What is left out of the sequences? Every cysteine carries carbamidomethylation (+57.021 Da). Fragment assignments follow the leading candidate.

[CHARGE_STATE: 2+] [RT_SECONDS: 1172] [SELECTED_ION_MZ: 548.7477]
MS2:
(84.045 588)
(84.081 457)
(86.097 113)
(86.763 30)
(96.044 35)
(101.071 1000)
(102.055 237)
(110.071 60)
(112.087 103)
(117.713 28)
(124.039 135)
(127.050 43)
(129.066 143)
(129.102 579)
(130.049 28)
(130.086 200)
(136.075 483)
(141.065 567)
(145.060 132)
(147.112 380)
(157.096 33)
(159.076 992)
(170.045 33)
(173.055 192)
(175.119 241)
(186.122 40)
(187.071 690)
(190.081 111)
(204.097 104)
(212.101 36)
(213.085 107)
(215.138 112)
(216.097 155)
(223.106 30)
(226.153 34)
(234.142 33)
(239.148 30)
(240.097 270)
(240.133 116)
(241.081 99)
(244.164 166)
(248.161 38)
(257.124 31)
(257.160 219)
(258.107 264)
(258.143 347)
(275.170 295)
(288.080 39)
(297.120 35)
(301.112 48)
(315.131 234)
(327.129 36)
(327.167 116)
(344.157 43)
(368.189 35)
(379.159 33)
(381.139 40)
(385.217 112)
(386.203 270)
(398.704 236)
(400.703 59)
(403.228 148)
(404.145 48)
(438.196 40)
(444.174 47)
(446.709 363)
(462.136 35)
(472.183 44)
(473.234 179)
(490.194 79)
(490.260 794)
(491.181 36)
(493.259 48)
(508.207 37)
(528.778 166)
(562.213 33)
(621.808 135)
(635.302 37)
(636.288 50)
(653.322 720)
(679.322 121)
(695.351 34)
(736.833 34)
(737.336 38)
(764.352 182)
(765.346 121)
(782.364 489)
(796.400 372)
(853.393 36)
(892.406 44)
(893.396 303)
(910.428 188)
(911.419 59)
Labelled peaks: 84.045 [E-H2O immonium], 84.081 [K-NH3 immonium], 101.071 [Q immonium], 102.055 [E immonium], 129.102 [y1-H2O], 130.086 [y1-NH3], 136.075 [Y immonium], 147.112 [y1], 159.076 [a2], 187.071 [b2], 216.097 [internal SQ], 240.097 [internal EQ-H2O], 257.124 [internal QQ], 257.160 [y2-H2O], 258.107 [internal EQ], 258.143 [y2-NH3], 275.170 [y2], 297.120 [b3-H2O], 315.131 [b3], 327.167 [y5++], 344.157 [internal SQQ], 379.159 [internal YSQ], 385.217 [y3-H2O], 386.203 [y3-NH3], 403.228 [y3], 444.174 [b4], 446.709 [y7-H2O++], 473.234 [y4-NH3], 490.260 [y4], 653.322 [y5], 764.352 [y6-H2O], 765.346 [y6-NH3], 782.364 [y6], 892.406 [y7-H2O], 893.396 [y7-NH3], 910.428 [y7]
Possible identities: {"GEQEYSQQK": "99%"}
Chemical formula: C45H69N13O19 | Mass error: -2.2 ppm | Matched intensity: 70% | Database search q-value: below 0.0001 | Neutral mass: 1095.481 Da

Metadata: Species listed for the study: Macaca mulatta and Rattus norvegicus. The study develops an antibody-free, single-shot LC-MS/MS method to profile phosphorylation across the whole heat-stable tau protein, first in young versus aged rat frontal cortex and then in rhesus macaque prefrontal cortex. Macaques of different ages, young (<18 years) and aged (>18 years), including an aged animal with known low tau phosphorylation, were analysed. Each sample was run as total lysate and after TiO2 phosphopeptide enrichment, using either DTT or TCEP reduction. For digestion, trypsin was used. Mass spectrometer: Q Exactive.